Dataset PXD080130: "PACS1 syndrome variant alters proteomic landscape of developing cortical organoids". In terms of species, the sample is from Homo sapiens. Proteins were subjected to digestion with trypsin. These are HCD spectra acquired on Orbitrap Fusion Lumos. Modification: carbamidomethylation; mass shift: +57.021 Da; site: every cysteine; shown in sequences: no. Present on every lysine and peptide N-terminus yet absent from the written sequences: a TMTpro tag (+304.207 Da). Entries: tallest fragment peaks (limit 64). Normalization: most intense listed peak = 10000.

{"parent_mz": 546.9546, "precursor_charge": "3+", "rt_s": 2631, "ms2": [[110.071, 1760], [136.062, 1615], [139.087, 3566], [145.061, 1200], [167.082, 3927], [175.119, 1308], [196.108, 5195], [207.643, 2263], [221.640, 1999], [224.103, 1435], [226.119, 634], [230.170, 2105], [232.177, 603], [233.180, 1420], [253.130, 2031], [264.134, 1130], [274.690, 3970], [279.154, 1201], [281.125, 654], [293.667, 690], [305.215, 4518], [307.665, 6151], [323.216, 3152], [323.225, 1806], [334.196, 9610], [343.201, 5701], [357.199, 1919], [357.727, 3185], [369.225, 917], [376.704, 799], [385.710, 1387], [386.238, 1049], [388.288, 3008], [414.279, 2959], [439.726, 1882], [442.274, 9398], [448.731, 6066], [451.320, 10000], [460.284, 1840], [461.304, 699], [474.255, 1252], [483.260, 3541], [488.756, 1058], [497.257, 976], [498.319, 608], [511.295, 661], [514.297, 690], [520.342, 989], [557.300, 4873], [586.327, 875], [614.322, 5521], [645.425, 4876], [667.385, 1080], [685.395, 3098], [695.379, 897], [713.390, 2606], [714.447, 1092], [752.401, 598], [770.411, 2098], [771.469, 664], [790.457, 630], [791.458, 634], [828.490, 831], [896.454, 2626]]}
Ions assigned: 451.320 is y1, 274.690 is y2(2+), 645.425 is y3, 323.216 is y3(2+), 557.300 is b2, 279.154 is b2(2+), 770.411 is b4, 385.710 is b4(2+), 714.447 is y4-H3PO4, 357.727 is y4-H3PO4(2+), 771.469 is y5-H3PO4, 386.238 is y5-H3PO4(2+), 752.401 is b4-H2O, 376.704 is b4-H2O(2+), 896.454 is b6-H3PO4, 448.731 is b6-H3PO4(2+), 497.257 is b7-H3PO4(2+), 514.297 is precursor-H3PO4(3+), 110.071 is imm. H, 305.215 is tag ion
Best match: DHNVGS[+79.9663]PPK (prob. 75%); alternatively HDNVGS[+79.9663]PPK (prob. 20%)
The peaks leave doubt about the order of one residue pair.
Neutral mass: 1637.842 Da